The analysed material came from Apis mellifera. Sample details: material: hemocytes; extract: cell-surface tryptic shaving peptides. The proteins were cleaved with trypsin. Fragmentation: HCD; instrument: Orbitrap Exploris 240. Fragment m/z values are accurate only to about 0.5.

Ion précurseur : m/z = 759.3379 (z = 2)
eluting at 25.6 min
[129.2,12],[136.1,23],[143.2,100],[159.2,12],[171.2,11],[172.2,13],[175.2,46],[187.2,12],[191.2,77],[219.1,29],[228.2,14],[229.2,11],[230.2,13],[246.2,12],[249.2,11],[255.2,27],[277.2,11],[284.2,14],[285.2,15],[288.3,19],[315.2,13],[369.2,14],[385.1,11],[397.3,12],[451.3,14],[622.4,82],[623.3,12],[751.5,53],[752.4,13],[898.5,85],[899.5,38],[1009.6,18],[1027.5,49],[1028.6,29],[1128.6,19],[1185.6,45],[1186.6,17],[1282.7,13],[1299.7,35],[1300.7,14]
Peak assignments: immonium Y (136.1); y1 (175.2); a2 (191.2); b2 (219.1); y2 (288.3); b3-H2O (315.2); y3 (451.3); y5 (622.4); y5 13C (623.3); y6 (751.5); y6 13C (752.4); y7 (898.5); y7 13C (899.5); y8-H2O (1009.6); y8 (1027.5); y8 13C (1028.6); y9 (1128.6); y10 (1185.6); y10 13C (1186.6); y11-NH3 (1282.7); y11 (1299.7); y11 13C (1300.7)
Peptide: SMNGTEFEGNYLR
P(correct): 0.99
Mods: none | Precursor mass error: -0.3 ppm | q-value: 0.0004 | Protein match: RNA-binding protein 34 (411091, A0A7M7GAT6) | Taxon: Apis mellifera | Observed mass: 1516.661 Da | Cleavage: one end was not made by the enzyme